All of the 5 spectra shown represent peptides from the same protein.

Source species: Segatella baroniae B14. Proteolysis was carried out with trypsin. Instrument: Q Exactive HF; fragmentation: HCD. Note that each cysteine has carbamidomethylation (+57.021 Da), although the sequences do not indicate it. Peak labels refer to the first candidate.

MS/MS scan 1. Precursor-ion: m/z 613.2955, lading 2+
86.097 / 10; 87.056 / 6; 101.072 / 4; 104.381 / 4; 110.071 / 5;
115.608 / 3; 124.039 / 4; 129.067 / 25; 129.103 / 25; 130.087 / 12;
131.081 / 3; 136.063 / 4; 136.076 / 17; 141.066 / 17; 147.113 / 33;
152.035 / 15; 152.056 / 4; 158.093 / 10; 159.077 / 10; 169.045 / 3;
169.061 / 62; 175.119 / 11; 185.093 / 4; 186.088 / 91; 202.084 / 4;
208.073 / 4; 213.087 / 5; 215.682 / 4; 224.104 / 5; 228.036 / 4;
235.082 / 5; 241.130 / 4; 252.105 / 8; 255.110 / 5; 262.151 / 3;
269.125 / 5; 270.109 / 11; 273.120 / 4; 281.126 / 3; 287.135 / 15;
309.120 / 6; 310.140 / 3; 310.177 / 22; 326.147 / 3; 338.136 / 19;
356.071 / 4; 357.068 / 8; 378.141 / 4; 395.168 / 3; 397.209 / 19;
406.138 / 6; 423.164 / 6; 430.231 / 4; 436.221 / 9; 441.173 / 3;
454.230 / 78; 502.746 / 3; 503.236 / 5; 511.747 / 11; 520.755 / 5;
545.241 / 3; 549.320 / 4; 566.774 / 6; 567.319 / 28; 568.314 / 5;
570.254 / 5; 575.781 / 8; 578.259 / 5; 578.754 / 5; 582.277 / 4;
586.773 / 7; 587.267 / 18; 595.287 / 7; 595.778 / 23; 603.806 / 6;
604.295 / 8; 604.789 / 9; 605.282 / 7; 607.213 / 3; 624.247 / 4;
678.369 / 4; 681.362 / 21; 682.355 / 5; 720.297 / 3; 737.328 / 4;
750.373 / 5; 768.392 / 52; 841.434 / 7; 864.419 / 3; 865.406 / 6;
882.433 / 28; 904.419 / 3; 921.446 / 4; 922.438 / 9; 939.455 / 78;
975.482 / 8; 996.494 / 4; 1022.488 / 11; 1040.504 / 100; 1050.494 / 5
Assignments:
147.113,y1 +K
310.177,y2 +Y
397.209,y3 +S
454.230,y4 +G
567.319,y5 +I
681.362,y6 +N
768.392,y7 +S
882.433,y8 +N
939.455,y9 +G
1040.504,y10 +T
520.755,y10^2+
186.088,b2 +GQ
287.135,b3 +T
129.103,y1-18
130.087,y1-17
436.221,y4-18
750.373,y7-18
864.419,y8-18
865.406,y8-17
921.446,y9-18
1022.488,y10-18
511.747,y10-18^2+
575.781,y11-18^2+
169.061,b2-17
269.125,b3-18
270.109,b3-17
326.147,b4-18
441.173,b5-17
158.093,a2
604.295,prec-18^2+
131.081,int TG-28
141.066,int TG-18
159.077,int TG
202.084,int NS
255.110,int TGN-18
273.120,int TGN
86.097,immonium L/I
87.056,immonium N
101.072,immonium Q
136.076,immonium Y
Peptide call: GQTGNSNIGSYK [99%]

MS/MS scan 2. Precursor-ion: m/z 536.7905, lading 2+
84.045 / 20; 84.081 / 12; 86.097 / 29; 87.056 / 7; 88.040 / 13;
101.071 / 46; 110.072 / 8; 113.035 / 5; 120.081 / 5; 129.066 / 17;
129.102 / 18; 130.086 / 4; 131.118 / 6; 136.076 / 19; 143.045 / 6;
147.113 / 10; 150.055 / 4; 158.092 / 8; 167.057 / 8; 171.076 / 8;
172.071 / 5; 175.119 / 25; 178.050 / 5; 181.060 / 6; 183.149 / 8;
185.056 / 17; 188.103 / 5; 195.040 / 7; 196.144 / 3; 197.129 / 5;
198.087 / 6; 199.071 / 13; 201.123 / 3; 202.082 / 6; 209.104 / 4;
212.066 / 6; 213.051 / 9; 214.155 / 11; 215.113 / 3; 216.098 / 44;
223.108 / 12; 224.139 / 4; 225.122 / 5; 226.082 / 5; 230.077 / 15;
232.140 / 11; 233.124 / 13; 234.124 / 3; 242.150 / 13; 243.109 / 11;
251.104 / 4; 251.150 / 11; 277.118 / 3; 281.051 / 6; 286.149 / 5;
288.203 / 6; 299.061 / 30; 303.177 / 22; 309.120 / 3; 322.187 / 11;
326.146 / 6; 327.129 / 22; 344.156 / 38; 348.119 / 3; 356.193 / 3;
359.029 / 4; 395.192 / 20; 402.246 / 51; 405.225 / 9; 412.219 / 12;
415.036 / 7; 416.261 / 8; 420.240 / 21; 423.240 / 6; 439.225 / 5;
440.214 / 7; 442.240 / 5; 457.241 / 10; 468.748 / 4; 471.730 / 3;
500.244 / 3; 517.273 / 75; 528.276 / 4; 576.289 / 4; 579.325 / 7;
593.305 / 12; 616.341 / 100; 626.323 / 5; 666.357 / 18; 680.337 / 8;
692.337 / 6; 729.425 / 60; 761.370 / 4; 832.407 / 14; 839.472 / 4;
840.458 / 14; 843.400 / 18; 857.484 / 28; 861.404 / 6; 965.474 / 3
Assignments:
175.119,y1 +R
232.140,y2 +G
303.177,y3 +A
402.246,y4 +V
517.273,y5 +D
616.341,y6 +V
729.425,y7 +L
857.484,y8 +Q
216.098,b2 +TN
344.156,b3 +Q
457.241,b4 +L
158.092,y1-17
215.113,y2-17
286.149,y3-17
500.244,y5-17
839.472,y8-18
840.458,y8-17
420.240,y8-18^2+
198.087,b2-18
199.071,b2-17
326.146,b3-18
327.129,b3-17
440.214,b4-17
188.103,a2
528.276,prec-17^2+
129.066,int AG
214.155,int QL-28
242.150,int QL
243.109,int NQ
356.193,int NQL
84.045,immonium Q-17
86.097,immonium L/I
87.056,immonium N
88.040,immonium D
101.071,immonium Q
Peptide call: TNQLVDVAGR [99%]

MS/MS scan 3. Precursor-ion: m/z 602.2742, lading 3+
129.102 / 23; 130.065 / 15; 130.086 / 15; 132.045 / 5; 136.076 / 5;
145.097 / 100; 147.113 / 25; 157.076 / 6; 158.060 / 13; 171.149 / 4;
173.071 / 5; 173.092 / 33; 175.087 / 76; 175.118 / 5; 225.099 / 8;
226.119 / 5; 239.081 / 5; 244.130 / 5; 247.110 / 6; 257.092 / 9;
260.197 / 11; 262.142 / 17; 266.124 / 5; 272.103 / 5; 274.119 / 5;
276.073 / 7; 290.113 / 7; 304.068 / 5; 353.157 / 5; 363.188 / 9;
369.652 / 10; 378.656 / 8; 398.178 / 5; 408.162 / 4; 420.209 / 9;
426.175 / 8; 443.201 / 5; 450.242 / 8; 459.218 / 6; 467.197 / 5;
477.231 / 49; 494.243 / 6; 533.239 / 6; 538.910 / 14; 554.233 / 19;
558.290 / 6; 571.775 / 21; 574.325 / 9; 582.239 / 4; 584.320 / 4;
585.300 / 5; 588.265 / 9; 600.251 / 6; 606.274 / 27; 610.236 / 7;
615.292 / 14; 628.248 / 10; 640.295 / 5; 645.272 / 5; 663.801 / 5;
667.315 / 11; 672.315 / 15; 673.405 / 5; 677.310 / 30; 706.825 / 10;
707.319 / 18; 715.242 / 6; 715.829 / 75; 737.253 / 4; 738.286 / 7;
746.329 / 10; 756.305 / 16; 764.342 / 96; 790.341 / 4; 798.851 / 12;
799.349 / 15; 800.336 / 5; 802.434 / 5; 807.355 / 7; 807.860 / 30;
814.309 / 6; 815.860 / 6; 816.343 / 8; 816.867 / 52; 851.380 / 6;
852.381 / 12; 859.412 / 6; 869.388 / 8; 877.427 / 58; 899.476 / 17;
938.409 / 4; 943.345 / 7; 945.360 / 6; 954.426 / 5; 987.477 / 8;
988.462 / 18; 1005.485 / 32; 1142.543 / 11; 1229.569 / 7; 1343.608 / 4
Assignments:
147.113,y1 +K
262.142,y2 +D
363.188,y3 +T
420.209,y4 +G
477.231,y5 +G
606.274,y6 +E
677.310,y7 +A
764.342,y8 +S
877.427,y9 +I
1005.485,y10 +Q
1142.543,y11 +H
571.775,y11^2+
1229.569,y12 +S
615.292,y12^2+
1343.608,y13 +N
672.315,y13^2+
715.829,y14^2+ +S
816.867,y15^2+ +W(+15.99)
852.381,y16^2+ +A
173.092,b2 +TA
800.336,b7
129.102,y1-18
130.086,y1-17
244.130,y2-18
459.218,y5-18
588.265,y6-18
746.329,y8-18
859.412,y9-18
987.477,y10-18
988.462,y10-17
494.243,y10-18^2+
663.801,y13-17^2+
706.825,y14-18^2+
707.319,y14-17^2+
807.860,y15-18^2+
145.097,a2
225.099,int SH
266.124,int HQ
272.103,int W(+15.99)S-18
274.119,int AW(+15.99)
290.113,int W(+15.99)S
353.157,int SHQ
426.175,int SNSH
467.197,int NSHQ
Peptide call: TAW(+15.99)SNSHQISAEGGTDK [90%]

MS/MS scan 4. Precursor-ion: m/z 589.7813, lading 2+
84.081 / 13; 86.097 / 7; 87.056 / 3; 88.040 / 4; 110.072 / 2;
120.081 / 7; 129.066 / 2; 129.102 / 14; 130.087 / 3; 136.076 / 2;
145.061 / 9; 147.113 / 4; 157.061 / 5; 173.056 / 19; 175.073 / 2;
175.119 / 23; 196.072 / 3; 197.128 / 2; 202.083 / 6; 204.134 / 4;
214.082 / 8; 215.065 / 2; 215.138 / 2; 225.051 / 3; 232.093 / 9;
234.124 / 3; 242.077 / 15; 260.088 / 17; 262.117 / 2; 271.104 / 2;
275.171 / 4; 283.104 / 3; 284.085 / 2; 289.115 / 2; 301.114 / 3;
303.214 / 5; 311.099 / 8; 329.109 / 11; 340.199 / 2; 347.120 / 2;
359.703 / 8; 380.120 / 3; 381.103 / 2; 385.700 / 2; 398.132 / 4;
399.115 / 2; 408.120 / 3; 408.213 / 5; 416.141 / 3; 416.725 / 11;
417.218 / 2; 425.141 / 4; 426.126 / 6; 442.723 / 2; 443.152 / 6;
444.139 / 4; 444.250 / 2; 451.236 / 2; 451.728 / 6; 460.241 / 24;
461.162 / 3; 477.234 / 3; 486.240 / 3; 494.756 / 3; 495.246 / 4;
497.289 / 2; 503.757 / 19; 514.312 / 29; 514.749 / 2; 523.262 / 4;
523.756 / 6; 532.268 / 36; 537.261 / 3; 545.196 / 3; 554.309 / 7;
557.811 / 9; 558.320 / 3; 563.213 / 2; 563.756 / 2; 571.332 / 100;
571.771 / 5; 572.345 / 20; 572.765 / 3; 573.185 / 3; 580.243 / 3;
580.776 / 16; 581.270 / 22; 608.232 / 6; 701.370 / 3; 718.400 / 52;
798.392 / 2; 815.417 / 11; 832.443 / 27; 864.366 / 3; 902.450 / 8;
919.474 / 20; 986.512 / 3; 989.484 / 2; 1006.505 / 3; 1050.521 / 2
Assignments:
175.119,y1 +R
303.214,y2 +K
514.312,y4 +PN
571.332,y5 +G
718.400,y6 +F
359.703,y6^2+
832.443,y7 +N
416.725,y7^2+
919.474,y8 +S
460.241,y8^2+
1006.505,y9 +S
503.757,y9^2+
532.268,y10^2+ +G
173.056,b2 +DG
260.088,b3 +S
347.120,b4 +S
461.162,b5 +N
608.232,b6 +F
554.309,y5-17
701.370,y6-17
815.417,y7-17
408.213,y7-17^2+
902.450,y8-17
451.236,y8-18^2+
451.728,y8-17^2+
989.484,y9-17
494.756,y9-18^2+
495.246,y9-17^2+
523.262,y10-18^2+
523.756,y10-17^2+
242.077,b3-18
329.109,b4-18
443.152,b5-18
444.139,b5-17
88.040,a1
145.061,a2
232.093,a3
580.776,prec-18^2+
581.270,prec-17^2+
157.061,int SS-18
175.073,int SS
202.083,int SN
234.124,int NF-28
262.117,int NF
271.104,int SSN-18
289.115,int SSN
340.199,int PNK
84.081,immonium K-17
87.056,immonium N
120.081,immonium F
Peptide call: DGSSNFGPNKR [99%]

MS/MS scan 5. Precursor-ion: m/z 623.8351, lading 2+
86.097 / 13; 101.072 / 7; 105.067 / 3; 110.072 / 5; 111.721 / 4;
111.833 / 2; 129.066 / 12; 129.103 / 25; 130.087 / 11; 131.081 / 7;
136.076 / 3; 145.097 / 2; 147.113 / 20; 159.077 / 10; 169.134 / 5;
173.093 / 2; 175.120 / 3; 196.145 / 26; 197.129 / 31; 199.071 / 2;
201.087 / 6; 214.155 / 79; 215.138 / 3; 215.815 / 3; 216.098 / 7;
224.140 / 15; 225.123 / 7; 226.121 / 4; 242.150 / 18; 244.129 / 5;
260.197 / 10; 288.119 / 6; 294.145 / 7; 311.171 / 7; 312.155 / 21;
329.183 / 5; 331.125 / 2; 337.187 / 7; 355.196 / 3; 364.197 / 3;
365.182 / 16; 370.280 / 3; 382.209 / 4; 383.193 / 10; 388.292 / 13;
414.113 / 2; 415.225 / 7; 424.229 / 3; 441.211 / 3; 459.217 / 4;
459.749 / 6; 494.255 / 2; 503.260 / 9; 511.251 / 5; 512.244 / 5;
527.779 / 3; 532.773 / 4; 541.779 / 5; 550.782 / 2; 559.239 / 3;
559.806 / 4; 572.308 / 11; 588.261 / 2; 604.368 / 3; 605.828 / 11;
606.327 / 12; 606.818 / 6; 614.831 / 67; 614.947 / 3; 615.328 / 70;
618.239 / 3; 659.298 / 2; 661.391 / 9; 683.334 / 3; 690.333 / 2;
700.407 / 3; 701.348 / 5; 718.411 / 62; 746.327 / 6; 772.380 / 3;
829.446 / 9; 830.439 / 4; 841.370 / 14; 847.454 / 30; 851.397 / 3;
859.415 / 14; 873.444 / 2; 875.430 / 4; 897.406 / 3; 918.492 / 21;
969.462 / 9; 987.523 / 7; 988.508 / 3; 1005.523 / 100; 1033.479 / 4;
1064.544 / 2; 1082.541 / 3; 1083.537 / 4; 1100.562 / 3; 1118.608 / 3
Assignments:
147.113,y1 +K
260.197,y2 +I
388.292,y3 +K
604.368,y5 +TD
661.391,y6 +G
718.411,y7 +G
847.454,y8 +E
424.229,y8^2+
918.492,y9 +A
459.749,y9^2+
1005.523,y10 +S
1118.608,y11 +I
559.806,y11^2+
242.150,b2 +QI
329.183,b3 +S
1100.562,b11
550.782,b11^2+
129.103,y1-18
130.087,y1-17
370.280,y3-18
829.446,y8-18
415.225,y8-18^2+
494.255,y10-18^2+
224.140,b2-18
225.123,b2-17
311.171,b3-18
312.155,b3-17
382.209,b4-18
383.193,b4-17
511.251,b5-18
841.370,b9-18
969.462,b10-18
1082.541,b11-18
1083.537,b11-17
541.779,b11-18^2+
101.072,a1
214.155,a2
614.831,prec-18^2+
615.328,prec-17^2+
131.081,int SA-28
159.077,int SA
173.093,int AE-28
201.087,int AE
216.098,int GGT
244.129,int DK
288.119,int SAE
331.125,int GGTD
86.097,immonium L/I
Peptide call: QISAEGGTDKIK [99%]

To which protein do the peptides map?
TonB-dependent receptor, plug (PBR_0363, D8DY14).

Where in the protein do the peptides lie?
TAWSNSHQISAEGGTDK (328-344), QISAEGGTDKIK (335-346), DGSSNFGPNKR (603-613), GQTGNSNIGSYK (650-661), TNQLVDVAGR (943-952).

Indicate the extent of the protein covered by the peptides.
52 out of 1084 residues (5%).